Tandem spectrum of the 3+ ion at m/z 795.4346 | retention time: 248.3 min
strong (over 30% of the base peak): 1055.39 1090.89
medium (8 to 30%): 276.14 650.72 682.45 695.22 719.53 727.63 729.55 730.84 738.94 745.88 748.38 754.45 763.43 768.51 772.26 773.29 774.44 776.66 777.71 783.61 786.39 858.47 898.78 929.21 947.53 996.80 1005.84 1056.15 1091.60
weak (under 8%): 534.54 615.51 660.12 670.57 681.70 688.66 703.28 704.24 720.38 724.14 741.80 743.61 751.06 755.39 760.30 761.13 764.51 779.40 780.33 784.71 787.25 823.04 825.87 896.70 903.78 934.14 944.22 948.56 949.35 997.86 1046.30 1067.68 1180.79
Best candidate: (+229.16)-IPLSQAEVIQEGSDVTLVAW [probable]
Calculated mass: 2383.2838 Da; Precursor mass error: -0.8 ppm; Explained intensity: 41%; Backbone bonds with an ion: 9 of 19; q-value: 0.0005; From protein: 2-oxoisovalerate dehydrogenase subunit beta, mitochondrial (Bckdhb, P35738); Protein's organism: Rattus norvegicus; Measured neutral mass: 2383.282 Da; Cleavage: one end was not made by the enzyme; Order taken from the database: I1-Q5, A6-V8, Q10-E11, S13-V15, T16-L17
Ion assignments: y2 (276.14), b11(2+) (719.53), b12-H2O(2+) (738.94), b12(2+) (748.38), b5 (768.51), b15(2+) (898.78), y9 (947.53), y9 M+1 (948.56), b17-H2O(2+) (996.80), b17(2+) (1005.84), b18(2+) (1055.39), b8 (1067.68), b19(2+) (1090.89), b9 (1180.79)

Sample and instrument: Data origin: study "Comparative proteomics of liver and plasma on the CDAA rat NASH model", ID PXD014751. Material from Rattus norvegicus was analysed. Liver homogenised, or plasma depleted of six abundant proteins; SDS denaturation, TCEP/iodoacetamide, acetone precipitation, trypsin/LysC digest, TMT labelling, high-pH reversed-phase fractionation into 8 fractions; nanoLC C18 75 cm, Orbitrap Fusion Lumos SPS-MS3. The sample: strain: Han Wistar (RjHan:WI); time: 12 weeks on diet; diet: CDAA and CSAA animals mixed in one TMT plex. For digestion, trypsin was used. Spectra were acquired by CID fragmentation; the instrument was Orbitrap Fusion Lumos. Expect fragment mass errors of up to 0.5 m/z.